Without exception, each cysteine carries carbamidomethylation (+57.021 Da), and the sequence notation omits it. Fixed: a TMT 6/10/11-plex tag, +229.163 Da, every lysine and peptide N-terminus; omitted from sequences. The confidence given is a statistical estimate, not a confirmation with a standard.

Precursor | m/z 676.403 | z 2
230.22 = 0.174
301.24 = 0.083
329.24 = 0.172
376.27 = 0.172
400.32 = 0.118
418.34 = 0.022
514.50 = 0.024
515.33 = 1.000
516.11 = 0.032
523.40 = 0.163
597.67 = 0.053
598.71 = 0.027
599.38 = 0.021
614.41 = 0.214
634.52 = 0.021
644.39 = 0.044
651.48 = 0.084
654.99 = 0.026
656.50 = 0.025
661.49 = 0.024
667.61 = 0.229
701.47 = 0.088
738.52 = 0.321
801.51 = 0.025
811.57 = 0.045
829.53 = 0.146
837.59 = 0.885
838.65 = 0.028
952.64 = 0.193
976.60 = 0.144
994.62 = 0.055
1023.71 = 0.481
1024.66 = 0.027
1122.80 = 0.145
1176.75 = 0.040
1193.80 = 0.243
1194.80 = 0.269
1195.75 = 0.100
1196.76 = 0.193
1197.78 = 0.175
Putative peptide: VADVSQFK [99%]
Modifications: only the fixed ones
Theoretical neutral mass: 1350.7913 Da
Intensity explained: 73%
Bond coverage: 7 of 7
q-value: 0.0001
Protein: Protein lin-9 homolog (LIN9, Q5TKA1)
Measured neutral mass: 1350.791 Da
Matched peaks: 301.24: a1, 329.24: b1, 376.27: y1, 400.32: b2, 515.33: b3, 523.40: y2, 614.41: b4, 634.52: y3-NH3, 651.48: y3, 667.61: p-H2O^2+, 701.47: b5, 738.52: y4, 801.51: a6, 811.57: b6-H2O, 829.53: b6, 837.59: y5, 838.65: y5 isotope, 952.64: y6, 976.60: b7, 1023.71: y7, 1024.66: y7 isotope

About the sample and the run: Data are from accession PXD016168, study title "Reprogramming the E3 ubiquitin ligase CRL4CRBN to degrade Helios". The material is from Homo sapiens. enzyme=trypsin. Acquisition details: instrument Orbitrap Fusion Lumos, fragmentation CID. MS2 resolution: low (0.5 m/z tolerance).